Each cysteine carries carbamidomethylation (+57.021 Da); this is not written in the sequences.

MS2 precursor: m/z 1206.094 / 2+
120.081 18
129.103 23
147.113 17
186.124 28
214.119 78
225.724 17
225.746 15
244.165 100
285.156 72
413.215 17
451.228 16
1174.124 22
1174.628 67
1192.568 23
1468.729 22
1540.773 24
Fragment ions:
- 147.113: y1 +K
- 244.165: y2 +P
- 1192.568: y10
- 1468.729: y12 +YI
- 214.119: b2 +NV
- 285.156: b3 +A
- 413.215: b5 +AG
- 129.103: y1-H2O
- 186.124: a2
- 120.081: immonium F
Candidate sequences:
- NVAAGMTGGLAYILDEDETFVPK 90%
Modifications: none
Molecular formula: C107H167N25O36S
Calculated mass: 2410.1726 Da
Cleavages seen: 7 of 22
Protein match: glutamate synthase (ferredoxin) (LOC101246028, A0A3Q7FLA3)
Location: 1512-1534
Taxon: Solanum lycopersicum
Precursor neutral mass: 2410.173 Da

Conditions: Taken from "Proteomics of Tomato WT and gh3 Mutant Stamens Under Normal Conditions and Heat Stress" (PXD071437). The sample originates from Solanum lycopersicum. Experimental condition: strain: Micro-Tom; material: stamens from 10 mm floral buds. Proteolytic enzyme: trypsin. Instrument for these spectra: Q Exactive.